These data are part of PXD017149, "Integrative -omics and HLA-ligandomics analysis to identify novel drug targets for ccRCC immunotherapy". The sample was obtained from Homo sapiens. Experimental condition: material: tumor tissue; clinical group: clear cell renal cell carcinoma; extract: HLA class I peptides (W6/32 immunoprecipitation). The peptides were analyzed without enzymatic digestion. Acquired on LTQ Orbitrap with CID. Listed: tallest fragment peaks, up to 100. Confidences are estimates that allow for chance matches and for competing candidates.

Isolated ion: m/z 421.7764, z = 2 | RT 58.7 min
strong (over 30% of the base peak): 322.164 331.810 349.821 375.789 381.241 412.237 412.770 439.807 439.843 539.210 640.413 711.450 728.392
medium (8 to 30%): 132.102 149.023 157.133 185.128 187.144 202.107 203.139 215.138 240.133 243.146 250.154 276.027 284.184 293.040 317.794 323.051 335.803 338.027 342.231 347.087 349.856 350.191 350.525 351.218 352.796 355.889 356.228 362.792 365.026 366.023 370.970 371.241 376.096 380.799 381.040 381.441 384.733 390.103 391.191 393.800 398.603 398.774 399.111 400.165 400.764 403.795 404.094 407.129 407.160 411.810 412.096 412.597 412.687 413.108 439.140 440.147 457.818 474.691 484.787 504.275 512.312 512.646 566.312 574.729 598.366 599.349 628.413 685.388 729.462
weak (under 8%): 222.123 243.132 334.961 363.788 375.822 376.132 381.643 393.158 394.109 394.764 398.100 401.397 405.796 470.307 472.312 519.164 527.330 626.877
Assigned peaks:
y1	132.102
y2-H2O	185.128
a2	187.144
y2	203.139
b2	215.138
b7++	356.228
b3	371.241
p-H2O++	412.770
b4	470.307
y5	472.312
b5	527.330
y6	628.413
b6	640.413
b7	711.450
y7	729.462
Possible peptides: {"ITRVGLAL": "98%"}
Elemental formula: C38H71N11O10 | Error: -0.3 ppm | Explained intensity: 18% | From protein: Adhesion G protein-coupled receptor E5 (ADGRE5, P48960) | Neutral mass: 841.538 Da | Residues the ladder does not order: none